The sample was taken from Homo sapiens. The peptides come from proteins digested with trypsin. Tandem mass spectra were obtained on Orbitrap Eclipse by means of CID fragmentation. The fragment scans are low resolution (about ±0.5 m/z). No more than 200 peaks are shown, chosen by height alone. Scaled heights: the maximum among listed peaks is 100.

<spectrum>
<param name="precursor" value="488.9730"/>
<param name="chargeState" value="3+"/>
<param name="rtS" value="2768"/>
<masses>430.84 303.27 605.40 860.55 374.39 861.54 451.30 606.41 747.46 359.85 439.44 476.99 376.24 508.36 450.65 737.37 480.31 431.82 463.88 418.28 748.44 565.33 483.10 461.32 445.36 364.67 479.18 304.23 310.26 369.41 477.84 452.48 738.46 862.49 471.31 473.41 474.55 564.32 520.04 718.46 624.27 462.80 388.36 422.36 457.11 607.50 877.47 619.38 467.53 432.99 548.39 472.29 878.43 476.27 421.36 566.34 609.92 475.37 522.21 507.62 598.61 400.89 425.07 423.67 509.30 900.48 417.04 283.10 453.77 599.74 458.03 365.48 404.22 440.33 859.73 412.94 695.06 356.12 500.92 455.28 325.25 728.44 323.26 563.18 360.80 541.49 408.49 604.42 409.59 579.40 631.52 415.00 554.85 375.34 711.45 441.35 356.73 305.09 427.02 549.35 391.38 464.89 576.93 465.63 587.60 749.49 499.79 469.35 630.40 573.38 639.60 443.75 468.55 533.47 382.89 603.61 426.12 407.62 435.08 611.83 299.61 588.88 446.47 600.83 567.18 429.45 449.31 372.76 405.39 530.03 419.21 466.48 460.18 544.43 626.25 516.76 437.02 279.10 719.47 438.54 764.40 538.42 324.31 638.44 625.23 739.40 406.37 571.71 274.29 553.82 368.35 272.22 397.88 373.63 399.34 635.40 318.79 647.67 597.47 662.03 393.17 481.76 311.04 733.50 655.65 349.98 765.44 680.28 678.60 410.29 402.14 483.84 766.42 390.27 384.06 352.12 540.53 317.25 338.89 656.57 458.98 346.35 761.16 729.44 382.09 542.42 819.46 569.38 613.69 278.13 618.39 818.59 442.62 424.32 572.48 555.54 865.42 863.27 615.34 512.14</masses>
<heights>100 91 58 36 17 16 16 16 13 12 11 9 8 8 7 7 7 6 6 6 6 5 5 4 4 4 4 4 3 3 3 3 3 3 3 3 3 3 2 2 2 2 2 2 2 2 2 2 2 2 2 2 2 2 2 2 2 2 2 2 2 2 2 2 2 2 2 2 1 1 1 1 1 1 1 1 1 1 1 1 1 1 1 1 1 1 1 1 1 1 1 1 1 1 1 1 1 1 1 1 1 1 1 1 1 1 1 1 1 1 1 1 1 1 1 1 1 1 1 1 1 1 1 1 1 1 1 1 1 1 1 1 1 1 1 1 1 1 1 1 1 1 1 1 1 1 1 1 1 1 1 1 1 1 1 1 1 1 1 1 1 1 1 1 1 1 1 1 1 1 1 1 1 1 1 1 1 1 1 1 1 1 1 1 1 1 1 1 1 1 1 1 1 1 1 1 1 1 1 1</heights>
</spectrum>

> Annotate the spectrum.
451.30 is y1; 508.36 is y2; 605.40 is y3; 303.27 is y3++; 718.46 is y4; 359.85 is y4++; 473.41 is y6++; 619.38 is b3; 747.46 is b4; 374.39 is b4++; 860.55 is b5; 430.84 is b5++; 452.48 is y1 isotope; 509.30 is y2 isotope; 606.41 is y3 isotope; 719.47 is y4 isotope; 748.44 is b4 isotope; 861.54 is b5 isotope

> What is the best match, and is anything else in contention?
{"(tmtpro)-TNVQLPGK(tmtpro)": 0.99}

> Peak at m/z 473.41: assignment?
m/z 473.41 is assigned as y6++, that is, the last 6 residues (VQLPGK), charge 2+.

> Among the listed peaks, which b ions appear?
b3, b4 and b5.